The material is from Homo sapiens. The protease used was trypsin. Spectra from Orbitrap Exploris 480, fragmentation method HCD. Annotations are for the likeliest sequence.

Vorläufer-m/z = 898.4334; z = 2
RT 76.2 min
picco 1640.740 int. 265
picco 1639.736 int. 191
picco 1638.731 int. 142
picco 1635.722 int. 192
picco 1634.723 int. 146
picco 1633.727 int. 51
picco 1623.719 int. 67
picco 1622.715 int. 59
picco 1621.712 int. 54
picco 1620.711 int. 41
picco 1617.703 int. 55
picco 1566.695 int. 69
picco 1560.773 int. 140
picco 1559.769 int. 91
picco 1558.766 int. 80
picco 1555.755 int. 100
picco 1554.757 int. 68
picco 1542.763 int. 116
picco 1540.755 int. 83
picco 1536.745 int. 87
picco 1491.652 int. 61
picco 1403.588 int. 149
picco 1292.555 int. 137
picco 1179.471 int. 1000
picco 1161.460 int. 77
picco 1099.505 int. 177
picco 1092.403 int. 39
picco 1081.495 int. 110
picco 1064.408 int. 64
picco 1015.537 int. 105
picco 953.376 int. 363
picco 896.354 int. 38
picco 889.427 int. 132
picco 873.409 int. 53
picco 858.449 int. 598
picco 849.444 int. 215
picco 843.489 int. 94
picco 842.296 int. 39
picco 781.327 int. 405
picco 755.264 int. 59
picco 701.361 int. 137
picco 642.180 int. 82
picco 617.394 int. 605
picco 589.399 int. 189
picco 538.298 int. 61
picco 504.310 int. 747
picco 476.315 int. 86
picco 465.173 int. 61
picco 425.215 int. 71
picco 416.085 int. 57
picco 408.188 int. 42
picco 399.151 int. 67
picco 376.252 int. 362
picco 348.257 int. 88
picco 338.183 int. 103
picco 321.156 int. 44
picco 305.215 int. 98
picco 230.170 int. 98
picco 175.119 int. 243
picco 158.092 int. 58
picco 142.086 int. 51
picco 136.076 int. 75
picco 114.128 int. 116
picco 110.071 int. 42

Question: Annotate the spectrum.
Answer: y1 +R (175.119) | y2 +Y (338.183) | y3 +S (425.215) | y4 +L (538.298) | y5 +Y[+79.9663] (781.327) | y6 +D (896.354) | y7 +G (953.376) | y9 +PE (1179.471) | y10 +I (1292.555) | b1 +[+304.2071]-A (376.252) | b2 +Q (504.310) | b3 +I (617.394) | b5 +PE (843.489) | b7 +GD (1015.537) | y1-NH3 (158.092) | y2-NH3 (321.156) | y3-NH3 (408.188) | y8-H2O (1064.408) | y9-H2O (1161.460) | y11-NH3 (1403.588) | a1 (348.257) | a2 (476.315) | a3 (589.399) | precursor-H3PO4++ (849.444) | precursor-H2O++ (889.427) | int(PEGD) (399.151) | int(GDY[+79.9663]) (416.085) | int(PEGDY[+79.9663]) (642.180) | int(PEGDY[+79.9663]L) (755.264) | imm(Y) (136.076) | whole tag (305.215)

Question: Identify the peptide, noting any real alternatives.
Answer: [+304.2071]-AQIPEGDY[+79.9663]LSYR
ID confidence: 0.99